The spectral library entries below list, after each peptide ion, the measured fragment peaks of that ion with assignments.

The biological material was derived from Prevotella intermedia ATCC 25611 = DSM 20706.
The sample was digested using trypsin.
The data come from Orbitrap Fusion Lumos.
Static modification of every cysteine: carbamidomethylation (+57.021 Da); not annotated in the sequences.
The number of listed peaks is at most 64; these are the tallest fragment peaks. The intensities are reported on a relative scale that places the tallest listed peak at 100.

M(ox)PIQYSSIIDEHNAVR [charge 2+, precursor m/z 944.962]
129.1020	14	?
147.1128	11	?
175.1189	32	y1
181.0970	29	b2-CH4SO
183.1490	14	?
201.0872	7	?
242.1497	10	int IQ
245.0956	37	b2
260.1962	9	?
266.1503	19	?
266.1868	8	?
276.1709	19	?
292.1294	11	int QY
294.1812	37	b3-CH4SO
311.2068	7	?
314.1712	10	?
339.2026	23	int PIQ
340.1682	13	b3-H2O
345.2247	11	y3
349.1873	14	?
358.1799	59	b3
377.1816	7	?
379.1602	8	int QYS
386.2112	12	?
422.2400	27	b4-CH4SO
442.2420	9	y4-NH3
446.2617	10	?
459.2671	13	y4
486.2384	19	b4
495.2230	11	int IDEH
502.3002	11	?
516.2488	8	?
556.3181	8	?
557.3096	7	?
560.3474	10	?
571.2718	7	?
585.3010	12	b5-CH4SO
596.3268	35	y5
630.3825	7	?
631.3844	10	?
653.7626	7	?
684.3643	11	?
685.3618	13	?
704.3586	14	?
725.3694	66	y6
757.8711	9	y13-NH3^2
823.3662	8	b7
840.3958	50	y7
871.4490	7	y15^2
876.4434	7	?
903.9594	11	?
904.9536	12	?
912.9619	28	prec-CH4SO^2
926.5390	10	?
953.4802	61	y8
1066.5629	19	y9
1153.5950	57	y10
1240.6288	100	y11
1403.6932	87	y12
1513.7479	16	y13-H2O
1514.7280	27	y13-NH3
1531.7510	62	y13
1644.8394	16	y14
1645.8433	19	y14 iso1
Probability: 99%

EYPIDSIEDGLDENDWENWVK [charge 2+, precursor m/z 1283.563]
129.1020	6	y1-H2O
136.0754	9	Imm-Y
147.1125	10	y1
159.0914	16	Imm-W
183.1489	55	int PI-CO
211.1438	22	int PI
211.1806	5	?
239.1751	12	?
245.0769	5	int ED
246.1809	12	y2
247.1073	8	?
265.1178	28	a2
293.1129	25	b2
298.1394	11	int IDS-H2O
301.1288	6	int NW
316.1500	6	int IDS
324.1300	7	?
326.1706	100	int PID
372.1549	17	b3-H2O
390.1656	10	b3
395.1918	41	?
402.2381	15	?
413.2023	44	int PIDS
427.1803	4	?
430.1721	8	int WEN
432.2596	11	y3
457.2430	8	?
474.1457	6	int DEND
480.2798	8	?
498.2911	10	?
501.3060	9	?
508.2752	13	?
526.2861	9	int PIDSI
529.2761	6	y4-NH3
530.2067	4	?
545.1982	4	int ENDW
546.3022	30	y4
560.2219	4	?
600.2656	6	b5-H2O
637.3146	5	?
655.3280	11	int PIDSIE
657.3330	5	y5-H2O
669.2854	8	?
675.3444	18	y5
687.2990	7	b6-H2O
705.3080	4	b6
770.3525	13	?
827.3729	5	?
861.4214	26	y6
976.4476	9	y7
1090.4867	11	y8
1201.5190	5	y9-H2O
1219.5309	17	y9
1334.5544	21	y10
1413.5840	5	?
1447.6349	7	y11
1487.6447	4	y12-NH3
1504.6578	24	y12
1619.6838	18	y13
1730.7219	6	y14-H2O
1731.7163	8	y14-NH3
1748.7247	14	y14
1861.8105	4	y15
1948.8341	7	y16
Probability: 99%

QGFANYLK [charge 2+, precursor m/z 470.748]
84.0439	8	Imm-Q-NH3
84.0803	16	Imm-K-NH3
86.0959	38	Imm-L/I
101.0704	11	a1
110.0707	6	?
113.0705	2	?
120.0803	100	Imm-F
129.1018	30	y1-H2O
130.0858	31	y1-NH3
136.0752	36	Imm-Y
140.0815	4	?
141.0653	6	?
147.1123	53	y1
158.0919	5	a2
168.0763	10	b2-H2O
169.0603	13	b2-NH3
175.1184	6	?
177.1018	4	int GF-CO
183.1489	7	?
186.0869	15	b2
187.1437	8	?
191.1175	4	int FA-CO
205.0971	2	int GF
207.1127	3	?
219.1124	3	int FA
234.1446	2	?
242.1858	4	y2-H2O
244.1648	3	?
249.1595	5	?
250.1184	5	int NY-CO
260.1965	22	y2
278.1131	8	int NY
288.1339	15	?
304.1286	4	?
315.1448	4	b3-H2O
316.1286	17	b3-NH3
333.1553	10	b3
349.1502	14	int ANY
359.1720	3	?
378.2077	2	y6^2
386.1815	6	b4-H2O
387.1660	6	b4-NH3
391.1975	5	int NYL
423.2597	14	y3
456.1878	3	?
461.7425	28	prec-H2O^2
468.2245	3	?
496.2195	3	int FANY
500.2248	30	b5-H2O
501.2103	7	b5-NH3
520.2757	8	y4-NH3
530.3053	2	?
537.3025	23	y4
591.3131	6	y5-NH3
608.3400	42	y5
619.3068	3	?
635.2930	14	?
663.2883	27	b6-H2O
664.2819	13	?
707.3834	4	?
728.4290	3	?
755.4073	8	y6
776.3712	6	b7-H2O
812.4280	8	y7
Probability: 99%